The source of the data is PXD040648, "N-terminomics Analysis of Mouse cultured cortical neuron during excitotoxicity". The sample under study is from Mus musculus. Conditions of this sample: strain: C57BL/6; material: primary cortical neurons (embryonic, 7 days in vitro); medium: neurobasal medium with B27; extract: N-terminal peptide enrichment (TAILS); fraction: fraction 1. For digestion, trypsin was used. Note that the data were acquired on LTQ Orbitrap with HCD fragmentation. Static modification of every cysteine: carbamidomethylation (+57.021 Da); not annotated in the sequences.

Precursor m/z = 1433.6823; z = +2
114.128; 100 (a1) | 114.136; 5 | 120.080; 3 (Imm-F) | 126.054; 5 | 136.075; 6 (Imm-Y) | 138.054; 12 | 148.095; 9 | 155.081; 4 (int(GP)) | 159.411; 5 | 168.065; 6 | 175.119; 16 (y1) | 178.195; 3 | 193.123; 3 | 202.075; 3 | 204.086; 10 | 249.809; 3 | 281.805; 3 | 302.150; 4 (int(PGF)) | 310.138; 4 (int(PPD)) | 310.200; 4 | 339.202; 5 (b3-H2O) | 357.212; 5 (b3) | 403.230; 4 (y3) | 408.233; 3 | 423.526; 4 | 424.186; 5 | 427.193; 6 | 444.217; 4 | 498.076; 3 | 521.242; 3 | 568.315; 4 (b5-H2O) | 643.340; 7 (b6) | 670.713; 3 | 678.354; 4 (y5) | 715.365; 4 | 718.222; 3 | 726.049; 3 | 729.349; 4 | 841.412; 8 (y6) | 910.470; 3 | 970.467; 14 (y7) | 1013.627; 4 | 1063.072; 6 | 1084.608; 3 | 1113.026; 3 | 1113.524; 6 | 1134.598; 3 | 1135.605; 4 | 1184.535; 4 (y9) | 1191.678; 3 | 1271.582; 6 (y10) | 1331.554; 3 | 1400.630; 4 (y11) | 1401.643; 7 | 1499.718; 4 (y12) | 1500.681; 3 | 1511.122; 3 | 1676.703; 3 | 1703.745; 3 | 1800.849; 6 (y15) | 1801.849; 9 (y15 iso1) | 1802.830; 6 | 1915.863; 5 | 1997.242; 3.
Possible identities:
1. [Dimethyl]-LSQTQGPPDNPGFVESVDEYQFVER 90%
Modifications: dimethylation on the N-terminus
Molecular formula: C127H188N32O44
Source protein: Large ribosomal subunit protein mL49 (Mrpl49, Q9CQ40)
Organism: Mus musculus
Neutral mass: 2865.350 Da